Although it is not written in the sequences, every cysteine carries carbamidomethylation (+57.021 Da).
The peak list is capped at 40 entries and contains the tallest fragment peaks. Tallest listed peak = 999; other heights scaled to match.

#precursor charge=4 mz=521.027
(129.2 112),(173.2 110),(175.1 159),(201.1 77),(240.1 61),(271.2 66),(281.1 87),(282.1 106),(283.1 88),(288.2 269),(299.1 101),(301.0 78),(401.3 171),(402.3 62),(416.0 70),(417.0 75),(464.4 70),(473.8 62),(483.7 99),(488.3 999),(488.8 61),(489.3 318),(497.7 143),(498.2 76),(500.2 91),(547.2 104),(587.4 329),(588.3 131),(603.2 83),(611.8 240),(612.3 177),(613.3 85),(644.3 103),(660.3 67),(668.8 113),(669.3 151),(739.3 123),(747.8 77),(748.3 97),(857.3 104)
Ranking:
* KEIELEDHVENTGVSLIR - secure, 99%
Modified residues: none
Formula: C89H149N25O32
Calculated mass: 2080.0800 Da
Share of listed intensity explained: 60%
Bond coverage: 12 of 17
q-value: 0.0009
Fragment matches: 175.1 [y1+]; 201.1 [y3++]; 240.1 [b2-H2O+]; 271.2 [y2-NH3+]; 288.2 [y2+]; 401.3 [y3+]; 402.3 [y3+ isotope]; 488.3 [y4+]; 497.7 [b8++]; 500.2 [b4+]; 547.2 [b9++]; 587.4 [y5+]; 588.3 [y5+ isotope]; 611.8 [b10++]; 644.3 [y6+]; 669.3 [b11++]; 748.3 [b13++]; 857.3 [b7+]

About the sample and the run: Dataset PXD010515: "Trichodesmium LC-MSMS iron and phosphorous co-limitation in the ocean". The sample comes from Trichodesmium erythraeum IMS101. The sample: strain: IMS101. Proteolytic enzyme: trypsin. Which instrument? Orbitrap Fusion. Fragment tolerance: 0.5 m/z.